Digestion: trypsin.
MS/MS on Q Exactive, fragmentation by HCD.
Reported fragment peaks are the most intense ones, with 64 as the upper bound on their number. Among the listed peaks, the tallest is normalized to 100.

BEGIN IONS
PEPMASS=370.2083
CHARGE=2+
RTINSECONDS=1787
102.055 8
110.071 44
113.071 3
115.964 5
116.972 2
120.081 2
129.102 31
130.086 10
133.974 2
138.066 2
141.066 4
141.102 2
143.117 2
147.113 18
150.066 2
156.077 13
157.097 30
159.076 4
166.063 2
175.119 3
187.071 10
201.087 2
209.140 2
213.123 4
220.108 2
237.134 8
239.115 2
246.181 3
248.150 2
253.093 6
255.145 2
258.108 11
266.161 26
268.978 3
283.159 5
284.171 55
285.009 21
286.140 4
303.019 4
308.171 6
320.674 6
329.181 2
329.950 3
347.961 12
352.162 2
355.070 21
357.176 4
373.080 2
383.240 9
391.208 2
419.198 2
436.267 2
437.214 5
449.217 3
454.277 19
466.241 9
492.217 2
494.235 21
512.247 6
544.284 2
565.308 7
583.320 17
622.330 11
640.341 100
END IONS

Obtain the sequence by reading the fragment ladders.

Charge 2+ and m/z 370.2083 put the neutral mass of the precursor at 738.402 Da.

y series, read from the C-terminus, beginning at water plus a proton (19.018):
y1 147.113: +128.095 = K
y2 284.171: +137.058 = H
y3 383.240: +99.069 = V
y4 454.277: +71.037 = A
y5 583.320: +129.043 = E
y6 640.341: +57.021 = G
Last y ion to whole peptide (MH+): 99.07 = V

b series read N-terminus first; origin at a proton (1.007):
b ion 157.097: +156.090 = a gap (could be R, or G + V, in either order)
b ion 286.140: +129.043 = E
b ion 357.176: +71.036 = A
From the last b ion to the whole peptide (MH+, less water): 364.22 = unidentified residues

The matched sequence, VGEAVHK, has a theoretical mass of 738.402 Da.

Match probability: 99%
Ions assigned: 102.055 immonium E, 110.071 immonium H, 129.102 a(2), 130.086 y(1)-NH3, 147.113 y(1), 157.097 b(2), 159.076 int. GE-CO, 187.071 int. GE, 201.087 int. EA, 209.140 int. VH-CO, 237.134 int. VH, 258.108 int. GEA, 266.161 y(2)-H2O, 283.159 y(5)-H2O 2+, 284.171 y(2), 286.140 b(3), 308.171 int. AVH, 320.674 y(6) 2+, 329.181 a(4), 357.176 b(4), 383.240 y(3), 436.267 y(4)-H2O, 437.214 int. EAVH, 454.277 y(4), 565.308 y(5)-H2O, 583.320 y(5), 622.330 y(6)-H2O, 640.341 y(6)